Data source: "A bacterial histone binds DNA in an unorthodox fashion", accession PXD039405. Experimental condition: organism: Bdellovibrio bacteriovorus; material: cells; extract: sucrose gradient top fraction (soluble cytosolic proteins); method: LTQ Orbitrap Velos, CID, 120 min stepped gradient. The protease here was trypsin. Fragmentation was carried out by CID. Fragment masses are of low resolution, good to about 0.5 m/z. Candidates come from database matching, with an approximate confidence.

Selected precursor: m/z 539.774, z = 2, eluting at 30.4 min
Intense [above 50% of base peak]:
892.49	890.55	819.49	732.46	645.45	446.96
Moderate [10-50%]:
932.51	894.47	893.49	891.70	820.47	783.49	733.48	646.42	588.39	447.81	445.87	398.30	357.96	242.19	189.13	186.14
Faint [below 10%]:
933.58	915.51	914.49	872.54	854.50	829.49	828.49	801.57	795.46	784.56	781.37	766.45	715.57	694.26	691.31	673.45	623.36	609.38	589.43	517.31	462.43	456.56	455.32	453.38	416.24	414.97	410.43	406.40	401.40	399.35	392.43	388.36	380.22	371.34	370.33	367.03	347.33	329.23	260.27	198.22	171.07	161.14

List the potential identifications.
1. TSASSGAEQIK [0.99]

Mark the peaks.
161.14 (a_2) | 171.07 (b_2-H2O) | 189.13 (b_2) | 242.19 (b_3-H2O) | 260.27 (y_2 or b_3) | 329.23 (b_4-H2O) | 347.33 (b_4) | 357.96 (y_7-H2O^2) | 370.33 (y_3-H2O) | 388.36 (y_3) | 416.24 (b_5-H2O) | 445.87 (y_9^2) | 517.31 (y_4) | 588.39 (y_5) | 589.43 (y_5 M+1) | 645.45 (y_6) | 646.42 (y_6 M+1) | 691.31 (b_8) | 732.46 (y_7) | 733.48 (y_7 M+1) | 819.49 (y_8) | 820.47 (y_8 M+1) | 872.54 (y_9-H2O) | 890.55 (y_9) | 891.70 (y_9 M+1) | 914.49 (b_10-H2O) | 932.51 (b_10) | 933.58 (b_10 M+1)

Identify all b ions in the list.
b2, b4, b8 and b10.

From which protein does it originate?
Pilus assembling protein (cpac, Q3LFA7, Bdellovibrio bacteriovorus), residues 493 to 503; it is shared, with other genes numbering 3.